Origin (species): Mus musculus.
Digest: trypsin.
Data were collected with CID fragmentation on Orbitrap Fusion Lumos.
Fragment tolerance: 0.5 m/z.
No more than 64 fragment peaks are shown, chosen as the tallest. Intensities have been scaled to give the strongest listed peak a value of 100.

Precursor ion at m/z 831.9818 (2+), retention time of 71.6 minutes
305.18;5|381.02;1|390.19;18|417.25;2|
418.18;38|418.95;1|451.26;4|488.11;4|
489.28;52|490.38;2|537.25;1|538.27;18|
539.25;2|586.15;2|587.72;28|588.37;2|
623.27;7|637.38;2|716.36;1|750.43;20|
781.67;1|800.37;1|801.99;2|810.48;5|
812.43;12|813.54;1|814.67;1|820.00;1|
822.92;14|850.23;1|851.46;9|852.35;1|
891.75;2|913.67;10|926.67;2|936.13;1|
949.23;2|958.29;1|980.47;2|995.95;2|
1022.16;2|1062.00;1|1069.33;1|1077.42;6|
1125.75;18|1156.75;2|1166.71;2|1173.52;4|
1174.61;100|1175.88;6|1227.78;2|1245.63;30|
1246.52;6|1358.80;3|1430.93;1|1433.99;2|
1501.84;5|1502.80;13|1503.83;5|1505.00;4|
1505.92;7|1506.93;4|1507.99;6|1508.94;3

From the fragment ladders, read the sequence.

Precursor m/z 831.9818 at 2+ works out to 1661.949 Da neutral mass.

We read the y series from the C-terminus, starting from water plus a proton (19.018):
y1 451.26: +432.24 = K(+304.21)
y2 538.27: +87.01 = S
y4 750.43: +212.16 = perhaps D + P, or L/I + V (order unknown)
y5 851.46: +101.03 = T
y6 980.47: +129.01 = E
y7 1077.42: +96.95 = P
y8 1174.61: +97.19 = P
y9 1245.63: +71.02 = A
Subtract the last y ion from the whole peptide (MH+): 417.33 = L/I with the terminal +304.21

Reading the b ions from the N-terminus, with a proton (1.007) as the start:
b1 418.18: +417.17 = L/I with the terminal +304.21
b2 489.28: +71.10 = A
b ion 812.43: +323.15 = perhaps H + W (order unknown)
b ion 913.67: +101.24 = T
b ion 1125.75: +212.08 = perhaps D + P, or L/I + V (order unknown)
Mass difference, last b ion to MH+ minus H2O: 519.20 = perhaps K(+304.21) + S (order unknown)

These singly charged ions give only part of the sequence: [TMTpro]-LAPPET<212.08>SK[TMTpro]. L = Leu or Ile.

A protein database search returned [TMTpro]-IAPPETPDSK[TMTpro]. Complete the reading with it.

Gap 212.08 -> PD (212.080)
The whole peptide comes to 1661.949 Da, against 1661.949 measured.

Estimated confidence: almost certain, 99%
Interpreted peaks: 390.19 is a1; 418.18 is b1; 451.26 is y1; 489.28 is b2; 490.38 is b2 isotope; 538.27 is y2; 587.72 is y8 2+; 623.27 is y9 2+; 750.43 is y4; 812.43 is b5; 813.54 is b5 isotope; 822.92 is p-H2O 2+; 851.46 is y5; 852.35 is y5 isotope; 913.67 is b6; 980.47 is y6; 1077.42 is y7; 1125.75 is b8; 1174.61 is y8; 1245.63 is y9; 1246.52 is y9 isotope